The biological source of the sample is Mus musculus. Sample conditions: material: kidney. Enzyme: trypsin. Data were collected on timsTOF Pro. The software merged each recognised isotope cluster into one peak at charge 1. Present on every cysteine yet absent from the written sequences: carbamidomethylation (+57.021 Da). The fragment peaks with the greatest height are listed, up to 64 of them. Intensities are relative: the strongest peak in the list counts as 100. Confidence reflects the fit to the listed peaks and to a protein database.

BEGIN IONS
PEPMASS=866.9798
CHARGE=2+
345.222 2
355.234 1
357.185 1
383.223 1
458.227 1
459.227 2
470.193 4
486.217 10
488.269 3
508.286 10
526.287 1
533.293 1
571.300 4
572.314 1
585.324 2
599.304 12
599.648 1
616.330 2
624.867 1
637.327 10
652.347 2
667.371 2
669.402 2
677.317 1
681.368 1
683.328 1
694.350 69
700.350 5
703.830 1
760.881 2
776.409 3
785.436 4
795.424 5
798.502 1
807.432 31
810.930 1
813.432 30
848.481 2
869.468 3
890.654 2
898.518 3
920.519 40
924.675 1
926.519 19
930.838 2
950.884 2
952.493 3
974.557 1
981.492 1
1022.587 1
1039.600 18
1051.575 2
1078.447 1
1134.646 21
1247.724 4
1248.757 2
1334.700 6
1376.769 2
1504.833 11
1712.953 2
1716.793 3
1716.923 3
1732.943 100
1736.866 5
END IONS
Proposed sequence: LDQELK[hydroxyisobutyryl]LIGEYGLR
Confidence: fairly confident, 90%
Lower-ranked matches: nothing close
Chemical formula: C78H129N19O25; Calculated mass: 1731.9407 Da; Precursor error: +2.5 ppm; Intensity explained: 82%; Protein's organism: Mus musculus; Precursor neutral mass: 1731.945 Da; Residues the ladder does not order: L1-D2, G12-R14
Fragment annotation: 345.222 (y3) | 508.286 (y4) | 637.327 (y5) | 694.350 (y6) | 807.432 (y7) | 920.519 (y8) | 1134.646 (y9) | 1247.724 (y10) | 1376.769 (y11) | 1504.833 (y12) | 486.217 (b4) | 599.304 (b5) | 813.432 (b6) | 926.519 (b7) | 1039.600 (b8) | 677.317 (y6-NH3) | 795.424 (b6-H2O) | 785.436 (a6) | 898.518 (a7) | 1732.943 (prec) | 585.324 (internal QELK[hydroxyisobutyryl])